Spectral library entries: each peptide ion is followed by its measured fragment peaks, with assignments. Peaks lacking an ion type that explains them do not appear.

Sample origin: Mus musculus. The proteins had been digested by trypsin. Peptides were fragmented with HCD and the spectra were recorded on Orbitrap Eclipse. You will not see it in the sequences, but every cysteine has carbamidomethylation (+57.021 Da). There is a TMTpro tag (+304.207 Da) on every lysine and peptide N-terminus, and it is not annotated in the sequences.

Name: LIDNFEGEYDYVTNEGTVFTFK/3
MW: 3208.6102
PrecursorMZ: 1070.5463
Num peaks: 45
120.08 47 imm(F)
136.08 89 imm(Y)
159.08 11 int(GT)
169.06 9 int(EG-18)
187.07 17 int(EG)
198.09 5 int(TN-18)
201.12 9 int(VT)
216.10 13 int(TN)
244.09 21 int(NE)
251.10 15 int(YD-28)
262.12 5 int(NF)
279.10 23 int(YD)
298.10 6 int(EGE-18)
301.11 6 int(NEG)
305.21 37 whole tag
316.11 6 int(EGE)
345.14 10 int(TNE)
390.30 24 a1
418.30 85 b1
442.16 5 int(YDY)
451.32 87 y1
465.16 12 int(GEYD)
503.39 7 a2
531.38 56 b2
598.39 61 y2
646.41 51 b3
699.44 49 y3
732.46 5 a4
760.45 100 b4
828.50 10 y4-18
846.50 71 y4
879.53 20 a5
907.52 40 b5
945.57 16 y5
1008.57 8 a6
1019.54 6 b6-17
1036.56 67 b6
1093.58 15 b7
1103.64 16 y7
1194.63 7 a8
1222.63 37 b8
1500.72 35 b10
1501.72 55 b10 isotope
1663.78 10 b11
1664.78 14 b11 isotope
Estimated confidence: very high

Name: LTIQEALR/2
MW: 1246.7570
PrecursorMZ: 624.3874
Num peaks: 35
112.09 4 imm(R-17)
158.09 15 y1-17
175.12 100 y1
271.18 23 y2-17
288.20 9 y2
305.22 16 whole tag
329.15 14 int(QEA)
342.21 11 y3-17
343.20 6 int(TIQ)
359.24 78 y3
371.19 6 int(IQE)
390.30 21 a1
418.30 47 b1
442.23 9 int(IQEA)
471.26 6 y4-17
472.24 6 int(TIQE)
488.28 13 y4
501.34 13 b2-18
519.35 70 b2
599.32 9 y5-17
604.44 10 a3
614.42 11 b3-18
615.38 14 parent-18^2+
616.34 20 y5
632.43 64 b3
729.43 24 y6
732.50 5 a4
760.49 49 b4
813.45 4 y7-17
830.47 69 y7
861.54 8 a5
872.50 4 b5-17
889.53 66 b5
932.57 4 a6
960.57 68 b6
Estimated confidence: very high

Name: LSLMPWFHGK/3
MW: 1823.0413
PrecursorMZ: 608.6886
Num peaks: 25
110.07 15 imm(H)
120.08 7 imm(F)
256.14 6 int(PW-28)
284.14 12 int(PW)
323.20 14 y3^2+
396.74 8 y4^2+
418.30 8 b1
451.32 12 y1
505.33 18 b2
508.34 53 y2
538.30 9 y6^2+
590.42 6 a3
600.40 5 b3-18
618.42 53 b3
645.40 39 y3
721.46 6 a4
749.46 100 b4
792.47 10 y4
978.55 5 y5
1004.59 4 a6
1032.59 9 b6
1075.60 12 y6
1151.67 6 a7
1179.66 7 b7
1206.64 6 y7
Estimated confidence: very high

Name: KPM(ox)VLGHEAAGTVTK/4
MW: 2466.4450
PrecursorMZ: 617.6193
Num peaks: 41
110.07 39 imm(H)
167.09 13 int(GH-28)
195.09 6 int(GH)
267.11 6 int(HE)
305.21 10 whole tag
324.13 5 int(GHE)
369.26 20 b1^2+
395.17 3 int(GHEA)
437.21 3 int(LGHE)
451.32 44 y1
463.28 34 b7^3+
491.31 18 b3^2+
506.30 78 b8^3+
529.98 49 b9^3+
532.32 11 b4-17^2+
534.36 3 y2-18
540.84 31 b4^2+
552.37 100 y2
553.66 18 b10^3+
572.66 17 b11^3+
597.38 43 b5^2+
600.34 20 y9-18^2+
613.12 3 parent-18^4+
625.89 83 b6^2+
651.44 33 y3
694.42 14 b7^2+
737.52 8 b1
752.48 17 y4
758.94 8 b8^2+
791.50 6 y5-18
794.46 3 b9^2+
809.51 35 y5
829.98 3 b10^2+
858.49 3 b11^2+
862.53 5 y6-18
880.54 24 y6
900.01 3 b12-18^2+
933.57 5 y7-18
951.58 17 y7
1062.61 3 y8-18
1080.62 4 y8
Estimated confidence: very high